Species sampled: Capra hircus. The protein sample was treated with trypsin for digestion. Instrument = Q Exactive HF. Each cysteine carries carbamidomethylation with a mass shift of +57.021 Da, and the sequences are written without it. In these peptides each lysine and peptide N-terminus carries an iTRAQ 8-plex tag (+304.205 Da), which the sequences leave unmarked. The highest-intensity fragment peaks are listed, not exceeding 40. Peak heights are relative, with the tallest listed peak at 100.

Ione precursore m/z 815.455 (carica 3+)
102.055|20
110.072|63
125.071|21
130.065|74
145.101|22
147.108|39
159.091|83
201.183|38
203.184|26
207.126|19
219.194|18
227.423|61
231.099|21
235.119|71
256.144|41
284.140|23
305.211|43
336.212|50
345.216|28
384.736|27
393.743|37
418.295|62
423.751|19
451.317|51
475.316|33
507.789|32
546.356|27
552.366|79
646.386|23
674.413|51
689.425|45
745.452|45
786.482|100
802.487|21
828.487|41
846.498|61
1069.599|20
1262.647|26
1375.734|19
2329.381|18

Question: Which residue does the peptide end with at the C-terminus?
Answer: Lysine (K)

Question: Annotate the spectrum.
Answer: 451.317 [y1 +K]; 552.366 [y2 +T]; 689.425 [y3 +H]; 345.216 [y3^2]; 786.482 [y4 +P]; 393.743 [y4^2]; 1069.599 [y6 +PW]; 418.295 [b1 +L]; 475.316 [b2 +G]; 546.356 [b3 +A]; 674.413 [b4 +Q]; 745.452 [b5 +A]; 846.498 [b6 +T]; 1375.734 [b10]; 336.212 [y3-H2O^2]; 384.736 [y4-H2O^2]; 828.487 [b6-H2O]; 207.126 [int PH-CO]; 231.099 [int TE]; 235.119 [int PH]; 256.144 [int PW-CO]; 284.140 [int PW]; 102.055 [imm. E]; 110.072 [imm. H]; 159.091 [imm. W]; 305.211 [tag ion]

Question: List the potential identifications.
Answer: LGAQATWTELPWPHTK (near certain)

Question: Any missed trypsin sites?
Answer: Missed sites: 0.

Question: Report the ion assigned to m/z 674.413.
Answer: You are looking at b4 at m/z 674.413, which corresponds to the first 4 residues (LGAQ), charge 1+.